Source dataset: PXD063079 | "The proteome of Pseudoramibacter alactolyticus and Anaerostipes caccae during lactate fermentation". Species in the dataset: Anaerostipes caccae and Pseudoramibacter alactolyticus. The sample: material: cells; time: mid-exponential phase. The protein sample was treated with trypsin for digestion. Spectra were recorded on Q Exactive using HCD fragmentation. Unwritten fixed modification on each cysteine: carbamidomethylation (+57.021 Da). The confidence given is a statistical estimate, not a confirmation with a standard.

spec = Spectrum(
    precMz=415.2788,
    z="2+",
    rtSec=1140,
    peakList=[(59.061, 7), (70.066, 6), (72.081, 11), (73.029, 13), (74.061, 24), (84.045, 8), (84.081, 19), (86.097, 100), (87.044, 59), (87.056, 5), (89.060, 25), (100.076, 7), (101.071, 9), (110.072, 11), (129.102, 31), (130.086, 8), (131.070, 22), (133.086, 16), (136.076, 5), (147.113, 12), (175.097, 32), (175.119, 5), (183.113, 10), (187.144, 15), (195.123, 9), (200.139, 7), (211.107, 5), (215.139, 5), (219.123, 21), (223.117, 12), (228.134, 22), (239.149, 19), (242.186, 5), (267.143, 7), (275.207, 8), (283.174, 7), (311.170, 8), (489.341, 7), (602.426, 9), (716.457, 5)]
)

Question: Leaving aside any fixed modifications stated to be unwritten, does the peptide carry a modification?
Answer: No, none to report.

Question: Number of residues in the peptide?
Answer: A total of 7 residues.

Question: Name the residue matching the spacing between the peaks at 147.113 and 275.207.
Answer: The gap comes to 128.094. The residue that fits is lysine (K), residue mass 128.095.

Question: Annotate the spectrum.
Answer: imm L/I = 86.097; y1-18 = 129.102; imm T = 74.061; b2 = 228.134; imm K-17 = 84.081; y1 = 147.113; y5 = 602.426; y1-17 = 130.086; y2 = 275.207; y4 = 489.341; a2 = 200.139; y6 = 716.457; b2-17 = 211.107; imm N = 87.056

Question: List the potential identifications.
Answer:
* LNITLKK	firm